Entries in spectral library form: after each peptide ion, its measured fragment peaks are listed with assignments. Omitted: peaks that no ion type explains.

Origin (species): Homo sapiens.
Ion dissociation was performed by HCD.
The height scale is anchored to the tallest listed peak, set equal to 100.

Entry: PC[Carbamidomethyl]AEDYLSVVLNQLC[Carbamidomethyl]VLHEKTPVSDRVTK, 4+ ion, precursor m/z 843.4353
1. 243.109,21 = internal NQ
2. 258.090,20 = b2
3. 329.127,21 = b3
4. 356.193,19 = internal LNQ
5. 451.256,17 = y8^2+
6. 458.171,40 = b4
7. 503.329,27 = y4
8. 555.187,15 = b5-H2O
9. 573.197,66 = b5
10. 698.880,18 = y12^2+
11. 705.393,21 = y6
12. 708.266,14 = a6
13. 718.246,10 = b6-H2O
14. 736.260,75 = b6
15. 755.424,11 = y13^2+
16. 804.955,10 = y14^2+
17. 849.337,36 = b7
18. 884.971,43 = y15^2+
19. 901.509,78 = y8
20. 918.365,82 = b8-H2O
21. 932.995,9 = y16-NH3^2+
22. 936.374,42 = b8
23. 941.513,52 = y16^2+
24. 996.528,17 = y17-H2O^2+
25. 997.031,25 = y17-NH3^2+
26. 1002.559,40 = y9
27. 1005.553,25 = y17^2+
28. 1017.425,35 = b9-H2O
29. 1035.444,24 = b9
30. 1054.053,23 = y18-NH3^2+
31. 1062.566,100 = y18^2+
32. 1110.598,26 = y19-NH3^2+
33. 1119.108,71 = y19^2+
34. 1130.653,33 = y10
35. 1134.513,19 = b10
36. 1160.126,12 = y20-NH3^2+
37. 1168.642,40 = y20^2+
38. 1259.694,32 = y11
39. 1261.701,20 = y22^2+
40. 1396.755,37 = y12
41. 1509.833,19 = y13
42. 1768.943,11 = y15
Assignment confidence: very high

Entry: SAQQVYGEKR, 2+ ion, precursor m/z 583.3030
1. 131.082,22 = a2
2. 136.076,8 = immonium Y
3. 158.093,2 = y1-NH3
4. 159.077,20 = b2
5. 175.119,38 = y1
6. 200.104,3 = internal AQ
7. 228.135,1 = internal QV
8. 257.125,15 = internal QQ
9. 269.125,1 = b3-H2O
10. 286.188,2 = y2-NH3
11. 287.137,15 = b3
12. 303.215,52 = y2
13. 326.675,6 = y5^2+
14. 350.137,1 = internal YGE
15. 415.194,11 = b4
16. 431.728,8 = y7-NH3^2+
17. 486.265,2 = a5
18. 489.279,37 = y4
19. 495.263,24 = y8-H2O^2+
20. 495.758,32 = y8-NH3^2+
21. 514.265,6 = b5
22. 539.788,3 = y9^2+
23. 574.795,2 = prec-NH3^2+
24. 635.318,3 = y5-NH3
25. 652.343,100 = y5
26. 751.411,60 = y6
27. 861.459,6 = y7-H2O
28. 862.450,17 = y7-NH3
29. 879.471,45 = y7
30. 990.500,10 = y8-NH3
31. 1007.532,6 = y8
Assignment confidence: very high

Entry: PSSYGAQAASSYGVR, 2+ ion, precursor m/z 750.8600
1. 157.097,16 = a2
2. 167.081,13 = b2-H2O
3. 175.119,22 = y1
4. 185.092,20 = b2
5. 254.113,56 = b3-H2O
6. 272.122,19 = b3
7. 407.193,16 = internal SYGV
8. 668.333,40 = y6
9. 739.376,45 = y7
10. 810.414,63 = y8
11. 938.467,73 = y9
12. 1009.505,20 = y10
13. 1066.523,100 = y11
14. 1229.586,59 = y12
15. 1316.622,24 = y13
16. 1403.632,24 = y14
Assignment confidence: very high

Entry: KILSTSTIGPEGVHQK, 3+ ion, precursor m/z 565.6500
1. 110.072,9 = immonium H
2. 127.087,10 = internal GP-CO
3. 129.103,35 = y1-H2O
4. 130.087,4 = y1-NH3
5. 147.114,5 = y1
6. 155.082,8 = internal GP
7. 171.077,4 = internal ST-H2O
8. 187.145,6 = internal TI-CO
9. 189.088,4 = internal ST
10. 201.125,2 = internal LS
11. 215.140,5 = internal TI
12. 227.104,4 = internal PE
13. 242.187,5 = b2
14. 257.162,6 = y2-H2O
15. 258.146,10 = y2-NH3
16. 266.127,8 = internal HQ
17. 275.172,8 = y2
18. 284.127,6 = internal GPE
19. 294.157,4 = internal GVH
20. 340.182,6 = y6-H2O^2+
21. 341.148,3 = internal GPEG
22. 355.270,5 = b3
23. 357.215,4 = b7-H2O^2+
24. 397.713,51 = y7^2+
25. 412.232,28 = y3
26. 417.219,5 = y8-H2O^2+
27. 417.711,4 = y8-NH3^2+
28. 426.225,47 = y8^2+
29. 482.767,4 = y9^2+
30. 511.300,4 = y4
31. 520.255,5 = internal PEGVH
32. 543.352,6 = b5
33. 568.324,33 = y5
34. 612.376,12 = b6-H2O
35. 630.388,6 = b6
36. 648.312,6 = internal PEGVHQ
37. 679.358,11 = y6-H2O
38. 697.366,25 = y6
39. 713.423,31 = b7-H2O
40. 727.390,8 = y14^2+
41. 731.434,62 = b7
42. 776.410,4 = y7-H2O
43. 794.419,55 = y7
44. 816.521,5 = a8
45. 826.508,5 = b8-H2O
46. 833.434,7 = y8-H2O
47. 844.515,11 = b8
48. 851.441,100 = y8
49. 883.531,2 = b9-H2O
50. 901.547,9 = b9
51. 964.522,13 = y9
52. 1065.577,4 = y10
Assignment confidence: high